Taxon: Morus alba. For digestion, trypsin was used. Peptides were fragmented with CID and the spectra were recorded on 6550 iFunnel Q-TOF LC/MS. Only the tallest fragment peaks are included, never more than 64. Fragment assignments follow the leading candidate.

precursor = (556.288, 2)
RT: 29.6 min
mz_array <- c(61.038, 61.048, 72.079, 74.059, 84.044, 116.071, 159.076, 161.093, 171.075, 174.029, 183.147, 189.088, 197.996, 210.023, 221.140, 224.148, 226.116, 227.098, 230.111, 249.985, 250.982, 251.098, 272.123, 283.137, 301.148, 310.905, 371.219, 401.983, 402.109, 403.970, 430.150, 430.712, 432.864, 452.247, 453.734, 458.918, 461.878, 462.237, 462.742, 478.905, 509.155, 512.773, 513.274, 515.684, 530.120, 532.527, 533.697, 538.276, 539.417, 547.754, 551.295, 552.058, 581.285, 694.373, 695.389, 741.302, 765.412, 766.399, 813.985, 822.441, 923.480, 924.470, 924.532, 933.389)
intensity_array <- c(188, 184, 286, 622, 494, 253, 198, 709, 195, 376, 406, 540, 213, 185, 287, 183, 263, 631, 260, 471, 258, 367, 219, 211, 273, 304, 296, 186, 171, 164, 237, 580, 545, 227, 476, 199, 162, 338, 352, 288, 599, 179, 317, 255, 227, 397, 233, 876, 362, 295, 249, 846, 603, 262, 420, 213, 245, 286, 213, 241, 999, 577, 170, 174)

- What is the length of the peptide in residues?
  Residues: 11.

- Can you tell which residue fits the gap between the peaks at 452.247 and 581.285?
  Between the peaks lies a gap of 129.038, matching glutamate (E), for which the residue mass is 129.043.

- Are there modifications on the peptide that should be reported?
  None to report.

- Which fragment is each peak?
  74.059 = immonium T, 84.044 = immonium E-18, 161.093 = a2, 171.075 = b2-18, 189.088 = b2, 230.111 = int(TGA), 272.123 = b3-18, 452.247 = y4, 453.734 = y9-17^2, 462.237 = y9^2, 462.742 = y9^2 iso1, 512.773 = y10^2, 513.274 = b6-18, 581.285 = y5, 694.373 = y6, 765.412 = y7, 822.441 = y8, 923.480 = y9

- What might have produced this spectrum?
  STTGALEAAYK
Confidence: 99%
Next best: none in contention

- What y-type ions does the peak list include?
  y4, y5, y6, y7, y8, y9 and y10.

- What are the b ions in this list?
  b2.